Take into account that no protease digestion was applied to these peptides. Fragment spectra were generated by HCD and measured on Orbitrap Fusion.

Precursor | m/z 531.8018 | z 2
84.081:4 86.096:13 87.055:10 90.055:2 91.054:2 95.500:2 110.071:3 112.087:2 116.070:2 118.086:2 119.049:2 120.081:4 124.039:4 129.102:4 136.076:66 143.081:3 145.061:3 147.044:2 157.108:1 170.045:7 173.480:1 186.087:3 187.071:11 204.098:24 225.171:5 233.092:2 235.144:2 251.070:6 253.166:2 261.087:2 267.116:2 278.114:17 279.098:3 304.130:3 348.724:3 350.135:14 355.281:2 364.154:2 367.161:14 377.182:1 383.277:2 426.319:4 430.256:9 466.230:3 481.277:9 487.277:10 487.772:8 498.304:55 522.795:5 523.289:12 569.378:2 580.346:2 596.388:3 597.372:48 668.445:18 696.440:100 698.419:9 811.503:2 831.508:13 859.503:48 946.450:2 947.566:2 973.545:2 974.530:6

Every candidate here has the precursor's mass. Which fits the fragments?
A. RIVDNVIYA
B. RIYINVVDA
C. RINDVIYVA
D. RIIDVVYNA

The answer is D, RIIDVVYNA.

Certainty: confident, 99%
Peaks accounted for: 90.055 [y1], 204.098 [y2], 367.161 [y3], 466.230 [y4], 383.277 [b3], 498.304 [b4], 597.372 [b5], 696.440 [b6], 348.724 [b6++], 859.503 [b7], 430.256 [b7++], 973.545 [b8], 487.277 [b8++], 186.087 [y2-H2O], 187.071 [y2-NH3], 350.135 [y3-NH3], 253.166 [b2-NH3], 481.277 [b4-NH3], 580.346 [b5-NH3], 355.281 [a3], 569.378 [a5], 668.445 [a6], 831.508 [a7], 522.795 [parent-H2O++], 523.289 [parent-NH3++], 278.114 [YN internal], 377.182 [VYN internal], 86.096 [imm. L/I], 87.055 [imm. N], 112.087 [imm. R-NH3], 136.076 [imm. Y]